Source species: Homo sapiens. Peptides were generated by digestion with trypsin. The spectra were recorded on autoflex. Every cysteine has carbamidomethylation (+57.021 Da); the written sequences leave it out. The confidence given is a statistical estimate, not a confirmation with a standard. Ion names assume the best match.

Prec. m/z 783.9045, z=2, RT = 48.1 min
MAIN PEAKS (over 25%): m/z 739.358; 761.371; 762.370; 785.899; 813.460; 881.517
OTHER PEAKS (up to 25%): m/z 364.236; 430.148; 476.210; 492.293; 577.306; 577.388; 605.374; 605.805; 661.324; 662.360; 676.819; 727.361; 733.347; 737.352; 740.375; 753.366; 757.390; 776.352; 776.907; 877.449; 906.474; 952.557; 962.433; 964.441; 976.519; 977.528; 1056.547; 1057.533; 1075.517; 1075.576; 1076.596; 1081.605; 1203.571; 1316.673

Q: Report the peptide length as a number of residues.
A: 13 amino acid residues.

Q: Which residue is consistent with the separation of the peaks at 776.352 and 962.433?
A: For a gap of 186.081, the match is tryptophan (W), with residue mass 186.079.

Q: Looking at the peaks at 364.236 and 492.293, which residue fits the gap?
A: Peak-to-peak difference 128.057; matches glutamine (Q), residue mass 128.059.

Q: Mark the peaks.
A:
661.324: y6
776.352: y7
962.433: y8
1075.517: y9
1203.571: y10
1316.673: y11
727.361: y12(2+)
364.236: b3
492.293: b4
605.374: b5
906.474: b7

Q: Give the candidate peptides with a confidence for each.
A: IHLQLWDTAGQER
Confidence in the match: 99%